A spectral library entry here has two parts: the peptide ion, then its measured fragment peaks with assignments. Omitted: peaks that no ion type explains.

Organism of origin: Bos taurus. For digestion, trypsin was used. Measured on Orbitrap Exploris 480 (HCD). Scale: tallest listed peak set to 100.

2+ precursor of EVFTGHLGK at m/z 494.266
110.071 , 15.8 = Imm-H; 120.081 , 100.0 = Imm-F; 129.102 , 32.0 = y1-H2O+; 130.086 , 14.5 = y1-NH3+; 147.113 , 12.9 = y1+;
201.123 , 89.9 = a2+; 204.134 , 15.5 = y2+; 211.108 , 7.9 = b2-H2O+; 229.118 , 16.4 = b2+; 296.135 , 12.3 = TGH internal;
308.171 , 8.2 = GHL internal; 317.218 , 15.6 = y3+; 380.211 , 8.1 = y7++; 409.219 , 10.6 = TGHL internal; 443.203 , 11.6 = FTGH internal;
454.276 , 8.6 = y4+; 511.299 , 26.8 = y5+; 612.346 , 42.4 = y6+; 653.302 , 7.4 = b6-H2O+; 741.404 , 8.6 = y7-H2O+;
759.415 , 53.2 = y7+
Confidence in the match: 0.99

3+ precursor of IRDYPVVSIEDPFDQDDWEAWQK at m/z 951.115
120.081 , 50.8 = Imm-F; 129.102 , 36.3 = y1-H2O+; 136.076 , 27.8 = Imm-Y; 147.113 , 28.4 = y1+; 159.092 , 48.8 = Imm-W;
257.161 , 30.3 = y2-H2O+; 258.146 , 32.0 = y2-NH3+; 323.171 , 28.1 = b5++; 456.751 , 30.5 = b8-H2O++; 461.253 , 29.4 = y3+;
532.288 , 33.1 = y4+; 744.405 , 56.9 = b6+; 815.480 , 32.9 = a7+; 843.470 , 77.0 = b7+; 912.495 , 53.5 = b8-H2O+;
930.506 , 68.3 = b8+; 1015.591 , 26.6 = a9+; 1043.590 , 29.0 = b9+; 1172.632 , 47.5 = b10+; 1287.647 , 100.0 = b11+;
1320.557 , 35.1 = y10+; 1467.623 , 26.7 = y11+; 1564.669 , 26.0 = y12+
Confidence in the match: 0.99

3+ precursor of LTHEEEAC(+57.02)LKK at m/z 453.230
110.071 , 83.9 = Imm-H; 129.102 , 100.0 = y1-H2O+; 130.086 , 25.0 = y1-NH3+; 133.043 , 45.9 = Imm-C(cam); 147.113 , 34.1 = y1+;
187.144 , 20.1 = a2+; 215.139 , 10.3 = b2+; 274.665 , 9.8 = y4++; 275.207 , 25.5 = y2+; 310.182 , 11.2 = y5++;
352.197 , 8.9 = b3+; 368.156 , 10.4 = THE internal; 381.853 , 25.3 = y9+++; 388.291 , 18.0 = y3+; 396.152 , 10.9 = HEE internal;
415.536 , 15.7 = y10+++; 481.240 , 7.5 = b4+; 497.199 , 10.5 = THEE internal; 525.193 , 11.5 = HEEE internal; 548.322 , 32.2 = y4+;
563.272 , 7.4 = y9-H2O++; 572.276 , 37.1 = y9++; 610.283 , 12.9 = b5+; 613.794 , 9.0 = y10-H2O++; 619.359 , 20.7 = y5+;
622.800 , 25.8 = y10++; 739.326 , 16.3 = b6+; 748.402 , 9.4 = y6+; 877.444 , 14.2 = y7+; 988.479 , 7.4 = y8-H2O+;
1006.486 , 30.6 = y8+
Confidence in the match: 0.99